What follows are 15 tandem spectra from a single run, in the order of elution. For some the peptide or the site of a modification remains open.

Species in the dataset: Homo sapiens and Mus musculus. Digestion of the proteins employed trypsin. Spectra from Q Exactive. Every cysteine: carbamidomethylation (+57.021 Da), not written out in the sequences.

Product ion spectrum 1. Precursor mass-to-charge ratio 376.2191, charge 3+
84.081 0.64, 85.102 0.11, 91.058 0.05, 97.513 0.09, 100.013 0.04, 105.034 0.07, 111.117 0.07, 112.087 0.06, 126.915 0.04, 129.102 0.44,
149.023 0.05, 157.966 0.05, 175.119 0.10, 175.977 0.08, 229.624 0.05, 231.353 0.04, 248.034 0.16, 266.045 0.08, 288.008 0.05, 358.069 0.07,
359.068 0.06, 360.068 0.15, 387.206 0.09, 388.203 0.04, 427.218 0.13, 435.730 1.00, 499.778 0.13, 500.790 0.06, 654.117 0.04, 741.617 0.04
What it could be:
  KKPGQEGARR 0.90
Error: -1.1 ppm; Bond coverage: 4 of 9; Neutral mass: 1125.635 Da; Residues whose order the peaks leave open: G4-R9
Fragment annotation: 435.730 [y8^2] | 84.081 [K-NH3 immonium] | 129.102 [b2^2] | 427.218 [y8-NH3^2] | 499.778 [y9^2] | 175.119 [y1] | 387.206 [y7^2] | 112.087 [R-NH3 immonium]

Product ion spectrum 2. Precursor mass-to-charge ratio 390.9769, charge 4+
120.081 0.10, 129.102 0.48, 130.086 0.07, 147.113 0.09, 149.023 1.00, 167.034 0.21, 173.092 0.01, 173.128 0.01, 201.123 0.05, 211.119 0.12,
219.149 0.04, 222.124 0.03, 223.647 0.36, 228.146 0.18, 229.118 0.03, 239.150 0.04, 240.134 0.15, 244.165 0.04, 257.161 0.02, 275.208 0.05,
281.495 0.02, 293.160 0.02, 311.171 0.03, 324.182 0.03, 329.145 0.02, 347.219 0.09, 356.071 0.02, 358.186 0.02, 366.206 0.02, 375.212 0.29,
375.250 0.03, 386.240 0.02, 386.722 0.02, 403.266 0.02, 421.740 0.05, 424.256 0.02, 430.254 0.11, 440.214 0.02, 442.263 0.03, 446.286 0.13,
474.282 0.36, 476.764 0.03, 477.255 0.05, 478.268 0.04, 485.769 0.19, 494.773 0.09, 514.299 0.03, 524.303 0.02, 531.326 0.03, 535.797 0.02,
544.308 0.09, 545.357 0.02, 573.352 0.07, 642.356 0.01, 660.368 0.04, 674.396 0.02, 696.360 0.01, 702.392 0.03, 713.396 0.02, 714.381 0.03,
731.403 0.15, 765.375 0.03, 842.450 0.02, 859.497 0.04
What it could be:
  ARFVVEKAEQQKK 0.99
Error: +0.1 ppm; Bond coverage: 11 of 12; Neutral mass: 1559.878 Da; Residues whose order the peaks leave open: A1-R2
Fragment annotation: 129.102 [y1-H2O] | 474.282 [b4] | 375.212 [b3] | 485.769 [y8-H2O^2] | 228.146 [b2] | 731.403 [y6] | 446.286 [a4] | 211.119 [b2-NH3] | 430.254 [y7^2] | 120.081 [F immonium] | 494.773 [y8^2] | 347.219 [a3] | 544.308 [y9^2] | 147.113 [y1] | 573.352 [b5] | 130.086 [y1-NH3] | 421.740 [y7-NH3^2] | 201.123 [int(VE-CO)] | 275.208 [y2] | 660.368 [y5] | 859.497 [y7] | 702.392 [b6] | 714.381 [y6-NH3] | 442.263 [b8-H2O^2] | 514.299 [y4-NH3] | 229.118 [int(VE)] | 531.326 [y4] | 366.206 [y6^2] | 545.357 [a5] | 713.396 [y6-H2O] | 403.266 [y3] | 257.161 [int(QK)] | 535.797 [y9-NH3^2] | 358.186 [b3-NH3] | 674.396 [a6] | 386.722 [p-NH3^4] | 386.240 [y3-NH3] | 329.145 [int(AEQ)] | 642.356 [y5-H2O]

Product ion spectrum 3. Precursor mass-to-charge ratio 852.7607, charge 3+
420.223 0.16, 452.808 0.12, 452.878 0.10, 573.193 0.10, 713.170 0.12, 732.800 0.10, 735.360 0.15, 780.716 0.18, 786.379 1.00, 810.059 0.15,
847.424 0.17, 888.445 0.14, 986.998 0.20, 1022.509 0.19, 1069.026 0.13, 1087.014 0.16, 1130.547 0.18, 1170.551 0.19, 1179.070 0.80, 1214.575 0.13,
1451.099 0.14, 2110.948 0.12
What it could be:
  KAPSEASAQEQREKQPLEESASR 0.90
Error: +1.1 ppm; Bond coverage: 8 of 22; Protein: rRNA methyltransferase 3, mitochondrial (MRM3, Q9HC36); Neutral mass: 2555.260 Da; Residues whose order the peaks leave open: S7-Q15, P16-E19, S20-R23
Fragment annotation: 786.379 [y21^3] | 1179.070 [y21^2] | 986.998 [y17^2] | 1022.509 [y18^2] | 1170.551 [y21-NH3^2] | 1130.547 [y20^2] | 1087.014 [y19^2] | 420.223 [y4] | 810.059 [y22^3] | 888.445 [y8] | 1214.575 [y22^2] | 1069.026 [b19^2]

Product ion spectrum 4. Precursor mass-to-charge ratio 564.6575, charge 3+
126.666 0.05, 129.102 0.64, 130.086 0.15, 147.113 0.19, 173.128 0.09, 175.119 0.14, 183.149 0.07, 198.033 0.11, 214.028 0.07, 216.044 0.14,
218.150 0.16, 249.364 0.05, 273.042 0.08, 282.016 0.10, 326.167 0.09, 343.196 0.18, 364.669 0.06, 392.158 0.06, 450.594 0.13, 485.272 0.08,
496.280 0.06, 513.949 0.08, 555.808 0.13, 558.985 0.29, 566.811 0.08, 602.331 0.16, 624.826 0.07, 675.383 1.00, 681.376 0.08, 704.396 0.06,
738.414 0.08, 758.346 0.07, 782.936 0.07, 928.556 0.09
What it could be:
  KVDPRKDAHSNLLAK 0.90
Error: +1.7 ppm; Bond coverage: 5 of 14; Neutral mass: 1690.951 Da; Residues whose order the peaks leave open: K1-D3, P4-N11
Fragment annotation: 675.383 [y12^2] | 129.102 [y1-H2O] | 558.985 [p-NH3^3] | 147.113 [y1] | 343.196 [b3] | 218.150 [y2] | 130.086 [y1-NH3] | 450.594 [y12^3] | 326.167 [b3-NH3] | 681.376 [b12^2] | 624.826 [b11^2]

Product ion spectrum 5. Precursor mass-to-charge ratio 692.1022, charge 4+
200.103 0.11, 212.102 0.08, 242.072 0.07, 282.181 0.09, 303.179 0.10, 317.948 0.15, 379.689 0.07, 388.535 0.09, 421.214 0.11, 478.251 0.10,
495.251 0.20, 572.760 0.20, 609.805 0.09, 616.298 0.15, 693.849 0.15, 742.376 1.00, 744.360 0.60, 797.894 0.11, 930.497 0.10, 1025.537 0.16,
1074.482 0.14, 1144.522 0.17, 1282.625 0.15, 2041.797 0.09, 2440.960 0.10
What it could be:
  RATASEQPLAQEPPASGGSPATTKEQR 0.90
Error: +2.1 ppm; Bond coverage: 9 of 26; Protein: Ladinin-1 (LAD1, O00515); Neutral mass: 2764.380 Da; Residues whose order the peaks leave open: R1-E6, L9-A10, Q11-E12, P14-A15, S16-S19, P20-E25, Q26-R27
Fragment annotation: 742.376 [y15^2] | 744.360 [b7] | 495.251 [y15^3] | 1025.537 [b10] | 616.298 [b6] | 693.849 [y14^2] | 1282.625 [b12] | 797.894 [y16-H2O^2] | 200.103 [int(AQ)] | 421.214 [b8^2] | 303.179 [y2] | 930.497 [y8] | 609.805 [y12^2] | 282.181 [int(PLA)]

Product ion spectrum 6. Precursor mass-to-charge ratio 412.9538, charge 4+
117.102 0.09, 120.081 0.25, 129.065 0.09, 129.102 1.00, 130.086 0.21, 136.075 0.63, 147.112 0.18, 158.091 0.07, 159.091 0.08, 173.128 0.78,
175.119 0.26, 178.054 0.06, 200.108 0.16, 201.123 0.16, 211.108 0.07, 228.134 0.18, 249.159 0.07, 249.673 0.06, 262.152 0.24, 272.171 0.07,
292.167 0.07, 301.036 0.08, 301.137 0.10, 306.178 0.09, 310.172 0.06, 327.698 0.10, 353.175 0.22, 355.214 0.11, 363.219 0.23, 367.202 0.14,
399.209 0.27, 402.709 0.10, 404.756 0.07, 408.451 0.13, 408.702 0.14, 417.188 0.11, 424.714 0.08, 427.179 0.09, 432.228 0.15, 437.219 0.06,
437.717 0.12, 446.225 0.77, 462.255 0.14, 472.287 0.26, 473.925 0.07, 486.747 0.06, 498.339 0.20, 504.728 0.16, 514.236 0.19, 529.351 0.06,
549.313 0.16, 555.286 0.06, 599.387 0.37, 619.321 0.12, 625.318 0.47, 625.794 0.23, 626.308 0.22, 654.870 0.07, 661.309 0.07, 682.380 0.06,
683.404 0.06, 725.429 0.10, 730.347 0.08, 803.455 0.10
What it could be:
  NRYRDVSPFDHSR 0.99
Error: -0.3 ppm; Bond coverage: 8 of 12; Neutral mass: 1647.786 Da; Residues whose order the peaks leave open: N1-D5
Fragment annotation: 446.225 [b7^2] | 136.075 [Y immonium] | 399.209 [y3] | 175.119 [y1] | 120.081 [F immonium] | 262.152 [y2] | 625.794 [b10^2] | 353.175 [b5^2] | 514.236 [y4] | 200.108 [y3^2] | 408.702 [p-NH3^4] | 408.451 [p-H2O^4] | 417.188 [b3-NH3] | 402.709 [b6^2] | 661.309 [y5] | 158.091 [y1-NH3] | 437.219 [b7-H2O^2]

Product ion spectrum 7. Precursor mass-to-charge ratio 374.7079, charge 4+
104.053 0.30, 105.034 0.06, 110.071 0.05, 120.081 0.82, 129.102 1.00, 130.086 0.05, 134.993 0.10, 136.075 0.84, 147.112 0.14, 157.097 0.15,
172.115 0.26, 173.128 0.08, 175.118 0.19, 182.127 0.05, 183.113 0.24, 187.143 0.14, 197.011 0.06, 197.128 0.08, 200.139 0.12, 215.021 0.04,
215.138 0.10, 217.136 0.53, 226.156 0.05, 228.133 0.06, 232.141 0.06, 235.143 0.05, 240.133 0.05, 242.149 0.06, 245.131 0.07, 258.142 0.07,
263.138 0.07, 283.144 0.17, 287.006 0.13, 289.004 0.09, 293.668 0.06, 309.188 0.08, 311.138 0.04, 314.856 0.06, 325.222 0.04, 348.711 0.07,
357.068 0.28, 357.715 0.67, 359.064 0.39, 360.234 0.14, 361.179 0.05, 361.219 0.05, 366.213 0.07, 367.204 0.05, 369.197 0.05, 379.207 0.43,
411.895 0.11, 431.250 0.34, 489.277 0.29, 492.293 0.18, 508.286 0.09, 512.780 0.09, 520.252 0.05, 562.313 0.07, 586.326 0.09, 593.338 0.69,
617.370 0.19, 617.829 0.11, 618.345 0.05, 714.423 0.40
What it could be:
  MIQVYFPKEGRK 0.99
Error: +0.5 ppm; Bond coverage: 9 of 11; Protein: Small ribosomal subunit protein mS22 (MRPS22, P82650); Neutral mass: 1494.802 Da; Residues whose order the peaks leave open: M1-I2, G10-R11
Fragment annotation: 129.102 [y1-H2O] | 136.075 [Y immonium] | 120.081 [F immonium] | 357.715 [y6^2] | 217.136 [a2] | 714.423 [y6] | 431.250 [y7^2] | 104.053 [M immonium] | 489.277 [y4] | 617.370 [y5] | 283.144 [int(YF-CO)] | 360.234 [y3] | 147.112 [y1] | 200.139 [int(QV-CO)] | 617.829 [y10-NH3^2] | 512.780 [y8^2] | 309.188 [y5^2] | 348.711 [y6-H2O^2] | 263.138 [int(VY)] | 562.313 [y9^2] | 245.131 [b2] | 258.142 [int(KE)] | 228.133 [int(QV)] | 242.149 [int(IQ)] | 240.133 [int(KE-H2O)] | 226.156 [int(PK)] | 130.086 [y1-NH3] | 235.143 [int(VY-CO)] | 311.138 [int(YF)]

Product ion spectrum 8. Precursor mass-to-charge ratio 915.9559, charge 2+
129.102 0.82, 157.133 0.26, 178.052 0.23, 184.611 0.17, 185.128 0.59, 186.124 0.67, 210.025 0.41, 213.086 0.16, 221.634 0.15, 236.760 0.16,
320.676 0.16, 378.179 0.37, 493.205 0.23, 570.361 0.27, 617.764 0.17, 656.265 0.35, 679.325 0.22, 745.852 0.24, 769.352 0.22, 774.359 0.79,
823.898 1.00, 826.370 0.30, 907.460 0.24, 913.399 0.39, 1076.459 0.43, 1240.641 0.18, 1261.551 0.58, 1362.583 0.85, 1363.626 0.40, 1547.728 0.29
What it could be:
  LAVGKTGQYSGIYDCAK 0.99
Error: -0.5 ppm; Bond coverage: 12 of 16; Protein: Mitochondrial adenyl nucleotide antiporter SLC25A24 (SLC25A24, Q6NUK1); Neutral mass: 1829.897 Da; Residues whose order the peaks leave open: L1-A2, G7-Q8, C15-K17
Fragment annotation: 823.898 [y15^2] | 1362.583 [y12] | 129.102 [y1-H2O] | 774.359 [y14^2] | 186.124 [int(GK)] | 185.128 [b2] | 1261.551 [y11] | 1076.459 [y9] | 913.399 [y8] | 378.179 [y3] | 656.265 [y5] | 826.370 [y7] | 1547.728 [y14] | 570.361 [b6] | 157.133 [a2] | 745.852 [y13^2] | 907.460 [p-NH3^2] | 493.205 [y4] | 769.352 [y6]

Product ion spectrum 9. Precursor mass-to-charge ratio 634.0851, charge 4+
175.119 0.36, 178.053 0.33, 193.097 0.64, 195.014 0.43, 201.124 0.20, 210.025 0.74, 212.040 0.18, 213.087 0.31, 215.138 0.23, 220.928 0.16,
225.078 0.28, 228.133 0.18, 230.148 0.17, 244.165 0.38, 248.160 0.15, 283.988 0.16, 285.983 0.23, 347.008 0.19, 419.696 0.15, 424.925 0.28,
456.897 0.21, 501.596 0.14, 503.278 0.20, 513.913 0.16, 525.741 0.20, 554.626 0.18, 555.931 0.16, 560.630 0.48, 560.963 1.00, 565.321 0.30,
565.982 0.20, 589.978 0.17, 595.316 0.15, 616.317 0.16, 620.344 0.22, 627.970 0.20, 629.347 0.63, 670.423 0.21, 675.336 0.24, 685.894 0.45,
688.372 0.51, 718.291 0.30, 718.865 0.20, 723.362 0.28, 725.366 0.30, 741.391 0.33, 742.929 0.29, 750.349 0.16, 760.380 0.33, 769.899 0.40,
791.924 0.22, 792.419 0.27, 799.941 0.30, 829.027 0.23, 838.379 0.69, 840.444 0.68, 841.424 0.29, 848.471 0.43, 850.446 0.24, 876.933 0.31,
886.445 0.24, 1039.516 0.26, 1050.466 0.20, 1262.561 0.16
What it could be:
  GPRPWEDPDLLQGRNPESLKTK 0.90
Error: +1.1 ppm; Bond coverage: 8 of 21; Protein: Cytochrome c oxidase assembly protein COX16 homolog, mitochondrial (COX16, Q9P0S2); Neutral mass: 2532.311 Da; Residues whose order the peaks leave open: G1-E6, G13-K20, T21-K22
Fragment annotation: 838.379 [b7] | 629.347 [y11^2] | 685.894 [y12^2] | 848.471 [y15^2] | 799.941 [y14^2] | 565.321 [y10^2] | 723.362 [b6] | 620.344 [y11-H2O^2] | 565.982 [y15^3] | 525.741 [b9^2] | 1050.466 [b9] | 230.148 [y2-H2O] | 419.696 [b7^2] | 248.160 [y2]

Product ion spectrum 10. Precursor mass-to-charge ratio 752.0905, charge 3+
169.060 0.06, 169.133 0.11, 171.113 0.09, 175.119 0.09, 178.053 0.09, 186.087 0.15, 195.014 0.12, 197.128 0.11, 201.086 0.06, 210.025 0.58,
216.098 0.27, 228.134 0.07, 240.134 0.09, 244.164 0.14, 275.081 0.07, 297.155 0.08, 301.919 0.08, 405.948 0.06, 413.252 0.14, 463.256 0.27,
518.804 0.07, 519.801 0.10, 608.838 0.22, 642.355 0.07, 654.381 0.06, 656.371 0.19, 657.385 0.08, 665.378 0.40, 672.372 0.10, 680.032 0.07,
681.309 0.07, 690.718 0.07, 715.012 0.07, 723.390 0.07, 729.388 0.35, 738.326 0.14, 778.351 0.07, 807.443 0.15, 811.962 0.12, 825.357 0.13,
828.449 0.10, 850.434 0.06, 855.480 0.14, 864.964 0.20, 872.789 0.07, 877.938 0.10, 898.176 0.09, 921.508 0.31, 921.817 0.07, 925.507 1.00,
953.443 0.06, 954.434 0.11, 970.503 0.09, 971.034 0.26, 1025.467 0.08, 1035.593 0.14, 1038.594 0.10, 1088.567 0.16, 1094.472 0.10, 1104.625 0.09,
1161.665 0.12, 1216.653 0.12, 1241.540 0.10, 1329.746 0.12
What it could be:
  TFYLTLVSKYIKEHKLDR 0.60
Neutral mass: 2253.250 Da
Fragment annotation: 925.507 [b8] | 665.378 [b11^2] | 463.256 [y7^2] | 608.838 [b10^2] | 656.371 [b11-H2O^2] | 1035.593 [b9-H2O] | 1216.653 [b10] | 1329.746 [b11] | 519.801 [y8^2] | 1038.594 [y8] | 175.119 [y1]

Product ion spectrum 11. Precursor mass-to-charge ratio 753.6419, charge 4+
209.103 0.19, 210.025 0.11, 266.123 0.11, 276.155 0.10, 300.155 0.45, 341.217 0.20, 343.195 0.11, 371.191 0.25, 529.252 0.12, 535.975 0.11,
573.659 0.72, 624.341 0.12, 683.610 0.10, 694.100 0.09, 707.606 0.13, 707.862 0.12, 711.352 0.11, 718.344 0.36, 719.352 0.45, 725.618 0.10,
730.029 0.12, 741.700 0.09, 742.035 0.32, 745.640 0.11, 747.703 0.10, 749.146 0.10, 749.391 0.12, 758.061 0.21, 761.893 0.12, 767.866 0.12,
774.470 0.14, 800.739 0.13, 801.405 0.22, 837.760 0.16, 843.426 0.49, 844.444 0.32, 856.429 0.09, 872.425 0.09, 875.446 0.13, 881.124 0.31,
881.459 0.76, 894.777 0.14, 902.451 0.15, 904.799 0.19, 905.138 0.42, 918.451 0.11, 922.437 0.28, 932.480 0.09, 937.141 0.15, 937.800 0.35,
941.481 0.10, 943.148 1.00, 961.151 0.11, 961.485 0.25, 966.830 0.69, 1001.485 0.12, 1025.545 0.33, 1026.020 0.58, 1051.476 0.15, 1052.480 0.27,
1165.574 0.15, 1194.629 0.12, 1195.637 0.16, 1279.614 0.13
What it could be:
  LADALQELRAQHEDQVEQYKKELEK 0.90
Error: +0.8 ppm; Bond coverage: 10 of 24; Neutral mass: 3010.538 Da; Residues whose order the peaks leave open: E7-R9, A10-V16, E17-Y19, K20-L23, E24-K25
Fragment annotation: 943.148 [y23^3] | 881.459 [y21^3+i] | 966.830 [y24^3] | 843.426 [y20^3] | 300.155 [b3] | 905.138 [y22^3+i] | 881.124 [y21^3] | 371.191 [b4] | 904.799 [y22^3] | 1195.637 [y9+i] | 774.470 [y6] | 707.606 [y23^4] | 800.739 [y19^3] | 707.862 [y23^4+i] | 749.391 [p-NH3^4] | 1001.485 [y16^2] | 1194.629 [y9] | 343.195 [a4] | 276.155 [y2]

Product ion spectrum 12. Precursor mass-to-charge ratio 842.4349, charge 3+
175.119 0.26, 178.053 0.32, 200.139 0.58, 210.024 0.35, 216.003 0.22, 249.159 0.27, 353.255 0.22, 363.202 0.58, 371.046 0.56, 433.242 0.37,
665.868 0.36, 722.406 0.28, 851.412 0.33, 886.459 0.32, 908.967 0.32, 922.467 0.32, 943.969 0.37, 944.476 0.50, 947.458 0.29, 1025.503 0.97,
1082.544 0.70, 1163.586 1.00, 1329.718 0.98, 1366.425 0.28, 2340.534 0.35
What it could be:
  AKYIYDSAFHPDTGEKMILIGR 0.90
Error: +1.8 ppm; Bond coverage: 7 of 21; Protein: Sideroflexin-1 (SFXN1, Q9H9B4); Neutral mass: 2524.283 Da; Residues whose order the peaks leave open: A1-K2, S7-H10, P11-G21
Fragment annotation: 1163.586 [y20^2] | 1329.718 [y12] | 1025.503 [y18^2] | 363.202 [b3] | 200.139 [b2] | 944.476 [y17^2+i] | 943.969 [y17^2] | 886.459 [y16^2] | 175.119 [y1]

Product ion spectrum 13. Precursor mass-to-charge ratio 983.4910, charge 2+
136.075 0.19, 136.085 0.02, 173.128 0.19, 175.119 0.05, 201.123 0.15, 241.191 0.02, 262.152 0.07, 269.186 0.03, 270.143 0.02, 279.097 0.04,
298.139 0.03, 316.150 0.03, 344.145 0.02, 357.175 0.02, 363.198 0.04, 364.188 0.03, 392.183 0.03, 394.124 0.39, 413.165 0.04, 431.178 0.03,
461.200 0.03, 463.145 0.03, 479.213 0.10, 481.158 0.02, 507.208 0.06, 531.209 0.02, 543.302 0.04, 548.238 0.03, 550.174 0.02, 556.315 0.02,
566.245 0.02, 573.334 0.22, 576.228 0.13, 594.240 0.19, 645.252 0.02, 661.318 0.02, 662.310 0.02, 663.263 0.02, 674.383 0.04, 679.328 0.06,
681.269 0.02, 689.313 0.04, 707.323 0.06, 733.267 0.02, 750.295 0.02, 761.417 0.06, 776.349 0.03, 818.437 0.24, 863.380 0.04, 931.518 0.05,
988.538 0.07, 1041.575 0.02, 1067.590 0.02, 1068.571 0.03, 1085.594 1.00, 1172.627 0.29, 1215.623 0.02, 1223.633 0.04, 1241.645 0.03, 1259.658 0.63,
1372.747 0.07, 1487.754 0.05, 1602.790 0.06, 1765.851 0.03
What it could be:
  SIYDDISSPGLGSTPLTSR 0.99
Error: -0.8 ppm; Bond coverage: 16 of 18; Neutral mass: 1964.967 Da; Residues whose order the peaks leave open: S1-I2, P15-L16
Fragment annotation: 1085.594 [y11] | 1259.658 [y13] | 394.124 [int(YDD)] | 1172.627 [y12] | 818.437 [y8] | 573.334 [y5] | 594.240 [b5] | 136.075 [Y immonium] | 173.128 [a2] | 201.123 [b2] | 576.228 [b5-H2O] | 479.213 [b4] | 988.538 [y10] | 1372.747 [y14] | 262.152 [y2] | 507.208 [int(IYDD)] | 707.323 [b6] | 1602.790 [y16] | 761.417 [y7] | 679.328 [a6] | 175.119 [y1] | 931.518 [y9] | 1487.754 [y15] | 674.383 [y6] | 689.313 [b6-H2O] | 279.097 [int(YD)] | 363.198 [y3] | 863.380 [b8-H2O] | 543.302 [y11^2] | 298.139 [int(DIS-H2O)] | 1068.571 [y11-NH3] | 316.150 [int(DIS)] | 1765.851 [y17] | 364.188 [b3] | 392.183 [int(IYD)] | 431.178 [int(DDIS)] | 461.200 [b4-H2O] | 1241.645 [y13-H2O] | 776.349 [b7-H2O] | 1067.590 [y11-H2O] | 344.145 [int(DDI)] | 556.315 [y5-NH3] | 566.245 [a5]

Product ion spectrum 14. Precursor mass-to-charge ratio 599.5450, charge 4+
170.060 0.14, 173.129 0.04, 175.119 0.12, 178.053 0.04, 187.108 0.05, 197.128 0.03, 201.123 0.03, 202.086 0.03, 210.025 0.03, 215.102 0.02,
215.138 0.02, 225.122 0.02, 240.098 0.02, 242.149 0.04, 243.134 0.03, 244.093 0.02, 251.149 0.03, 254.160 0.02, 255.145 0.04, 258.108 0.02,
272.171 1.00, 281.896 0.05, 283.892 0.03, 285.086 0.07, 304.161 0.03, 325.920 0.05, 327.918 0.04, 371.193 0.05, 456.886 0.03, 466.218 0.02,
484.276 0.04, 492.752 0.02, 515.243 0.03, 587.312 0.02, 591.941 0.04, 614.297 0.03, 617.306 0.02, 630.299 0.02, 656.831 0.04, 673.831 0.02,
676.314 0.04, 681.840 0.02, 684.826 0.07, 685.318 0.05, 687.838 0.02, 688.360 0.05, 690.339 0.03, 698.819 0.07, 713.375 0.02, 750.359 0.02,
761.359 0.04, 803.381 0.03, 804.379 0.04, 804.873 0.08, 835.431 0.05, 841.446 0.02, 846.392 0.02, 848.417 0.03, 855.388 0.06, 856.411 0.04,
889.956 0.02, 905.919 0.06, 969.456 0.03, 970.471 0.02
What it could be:
  WDQSTFIGRANHFFTVTDPR 0.90
Error: +0.2 ppm; Bond coverage: 6 of 19; Protein: Sideroflexin-1 (SFXN1, Q9H9B4); Neutral mass: 2394.151 Da; Residues whose order the peaks leave open: W1-A10, N11-F13, V16-D18
Fragment annotation: 272.171 [y2] | 175.119 [y1] | 698.819 [b12-NH3^2] | 835.431 [y7] | 688.360 [y6] | 255.145 [y2-NH3] | 173.129 [int(TV-CO)] | 201.123 [int(TV)] | 587.312 [y5] | 254.160 [y2-H2O] | 617.306 [y10^2] | 630.299 [b11-NH3^2] | 244.093 [int(DQ)]

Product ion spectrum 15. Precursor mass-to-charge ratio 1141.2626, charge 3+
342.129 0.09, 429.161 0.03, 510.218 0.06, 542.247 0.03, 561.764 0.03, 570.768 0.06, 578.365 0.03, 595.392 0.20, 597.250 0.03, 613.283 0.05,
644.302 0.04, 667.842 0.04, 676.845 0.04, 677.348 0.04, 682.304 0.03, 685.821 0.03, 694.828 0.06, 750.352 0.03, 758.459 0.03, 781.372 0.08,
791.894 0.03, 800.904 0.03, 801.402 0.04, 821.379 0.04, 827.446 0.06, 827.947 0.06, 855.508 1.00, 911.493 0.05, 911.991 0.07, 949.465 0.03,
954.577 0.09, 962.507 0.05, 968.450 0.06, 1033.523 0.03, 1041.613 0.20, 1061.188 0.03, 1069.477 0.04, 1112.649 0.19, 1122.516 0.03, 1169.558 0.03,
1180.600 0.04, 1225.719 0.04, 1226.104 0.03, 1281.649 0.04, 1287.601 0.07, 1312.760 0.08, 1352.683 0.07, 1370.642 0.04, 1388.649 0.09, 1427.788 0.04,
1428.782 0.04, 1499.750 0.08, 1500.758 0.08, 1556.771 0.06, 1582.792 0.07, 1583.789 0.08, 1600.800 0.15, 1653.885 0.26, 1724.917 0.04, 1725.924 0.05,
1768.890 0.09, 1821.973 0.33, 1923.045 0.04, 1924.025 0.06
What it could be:
  LVPKHEEEAFTAFTPAPEDSLASVPYPPLLR 0.99
Error: +1.6 ppm; Bond coverage: 18 of 30; Protein: Small ribosomal subunit protein mS34 (MRPS34, P82930); Neutral mass: 3420.766 Da; Residues whose order the peaks leave open: L1-P3, K4-A9, P17-E18, P27-R31
Fragment annotation: 855.508 [y7] | 1821.973 [y17] | 1653.885 [y15] | 595.392 [y5] | 1041.613 [y9] | 1112.649 [y10] | 1600.800 [b14] | 342.129 [int(PED)] | 954.577 [y8] | 1768.890 [b16] | 1312.760 [y12] | 1500.758 [b13+i] | 1499.750 [b13] | 1583.789 [b14-H2O+i] | 911.991 [y17^2+i] | 1582.792 [b14-H2O] | 1352.683 [b12] | 827.947 [y15^2+i] | 1556.771 [y28^2] | 510.218 [int(PAPED)] | 827.446 [y15^2] | 911.493 [y17^2] | 1725.924 [y16+i] | 613.283 [int(PEDSLA)] | 1180.600 [b10] | 677.348 [b12^2+i] | 676.845 [b12^2] | 801.402 [b14^2+i] | 1428.782 [y13+i] | 1281.649 [b11] | 1724.917 [y16] | 1225.719 [y11] | 667.842 [b12-H2O^2] | 1427.788 [y13] | 1033.523 [b9] | 578.365 [y5-NH3] | 542.247 [int(PEDSL)] | 791.894 [b14-H2O^2] | 429.161 [int(PEDS)] | 758.459 [y6] | 800.904 [b14^2] | 597.250 [int(PAPEDS)]